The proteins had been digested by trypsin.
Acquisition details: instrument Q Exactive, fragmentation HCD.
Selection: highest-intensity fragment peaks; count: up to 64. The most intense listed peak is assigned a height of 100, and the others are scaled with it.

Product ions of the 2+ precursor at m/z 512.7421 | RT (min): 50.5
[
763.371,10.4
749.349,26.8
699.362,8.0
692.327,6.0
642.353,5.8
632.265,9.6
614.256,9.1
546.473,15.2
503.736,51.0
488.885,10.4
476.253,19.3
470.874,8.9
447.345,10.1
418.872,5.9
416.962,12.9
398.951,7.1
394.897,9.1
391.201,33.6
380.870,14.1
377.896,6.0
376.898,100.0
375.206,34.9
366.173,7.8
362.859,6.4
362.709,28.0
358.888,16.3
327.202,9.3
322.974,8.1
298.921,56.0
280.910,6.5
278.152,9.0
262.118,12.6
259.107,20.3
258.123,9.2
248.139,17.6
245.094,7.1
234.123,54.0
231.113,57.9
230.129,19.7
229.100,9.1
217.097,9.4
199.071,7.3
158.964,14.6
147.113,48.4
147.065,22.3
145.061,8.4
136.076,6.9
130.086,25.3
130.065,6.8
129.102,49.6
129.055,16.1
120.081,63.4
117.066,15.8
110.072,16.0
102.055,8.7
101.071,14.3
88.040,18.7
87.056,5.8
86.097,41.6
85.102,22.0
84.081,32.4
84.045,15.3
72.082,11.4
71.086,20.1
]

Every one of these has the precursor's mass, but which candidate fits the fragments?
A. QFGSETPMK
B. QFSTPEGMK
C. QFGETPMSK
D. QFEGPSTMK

Answer A: QFGSETPMK.

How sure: 0.99
Peak assignments:
84.045	immonium E-H2O
84.081	immonium K-NH3
101.071	a1
102.055	immonium E
120.081	immonium F
129.102	y1-H2O
130.086	y1-NH3
147.113	y1
248.139	a2
258.123	b2-H2O
259.107	b2-NH3
278.152	y2
366.173	y7-H2O^2
375.206	y3
476.253	y4
503.736	precursor-H2O^2
632.265	b6-H2O
692.327	y6
749.349	y7